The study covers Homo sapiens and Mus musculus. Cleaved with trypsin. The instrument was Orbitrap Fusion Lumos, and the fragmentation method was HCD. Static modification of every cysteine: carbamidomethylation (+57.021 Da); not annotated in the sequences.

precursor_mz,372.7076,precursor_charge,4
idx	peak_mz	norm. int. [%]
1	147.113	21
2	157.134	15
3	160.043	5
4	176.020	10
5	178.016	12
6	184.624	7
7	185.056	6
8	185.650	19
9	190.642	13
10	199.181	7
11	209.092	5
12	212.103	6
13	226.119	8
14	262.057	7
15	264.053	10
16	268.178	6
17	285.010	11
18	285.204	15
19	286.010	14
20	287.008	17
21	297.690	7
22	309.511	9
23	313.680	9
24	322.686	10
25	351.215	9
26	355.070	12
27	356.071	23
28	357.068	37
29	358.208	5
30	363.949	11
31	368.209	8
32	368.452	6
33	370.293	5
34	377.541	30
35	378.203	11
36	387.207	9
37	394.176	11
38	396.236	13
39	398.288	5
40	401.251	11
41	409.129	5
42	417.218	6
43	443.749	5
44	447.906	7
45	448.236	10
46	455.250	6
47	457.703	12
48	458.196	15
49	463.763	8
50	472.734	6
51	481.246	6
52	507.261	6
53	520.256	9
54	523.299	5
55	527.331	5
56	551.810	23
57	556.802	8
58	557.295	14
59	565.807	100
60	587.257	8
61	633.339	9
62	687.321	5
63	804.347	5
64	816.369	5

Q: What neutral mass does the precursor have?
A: 1486.801 Da, which is the difference m/z − 1.00728 multiplied by 4.

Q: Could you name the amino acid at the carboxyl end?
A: It is lysine (K).

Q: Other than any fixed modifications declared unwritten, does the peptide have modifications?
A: Nope.

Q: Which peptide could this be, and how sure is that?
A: RKLEQDRFGPNK (99%)

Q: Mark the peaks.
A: y1+ (147.113), b3-H2O++ (190.642), b2-NH3+ (268.178), b2+ (285.204), b7+++ (309.511), y3+ (358.208), p-H2O++++ (368.209), p-NH3++++ (368.452), a3+ (370.293), b9+++ (377.541), b3+ (398.288), y7++ (417.218), b11+++ (447.906), b7-NH3++ (455.250), b7++ (463.763), y8-NH3++ (472.734), y8++ (481.246), b4+ (527.331), b9-H2O++ (556.802), b9-NH3++ (557.295), b9++ (565.807)

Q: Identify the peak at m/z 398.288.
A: The peak at m/z 398.288 comes from b3+, that is, the first 3 residues (RKL), charge 1+.

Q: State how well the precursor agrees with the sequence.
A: Theoretical m/z 372.7074; mass error +0.6 ppm.

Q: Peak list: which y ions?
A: y1, y3, y7 and y8.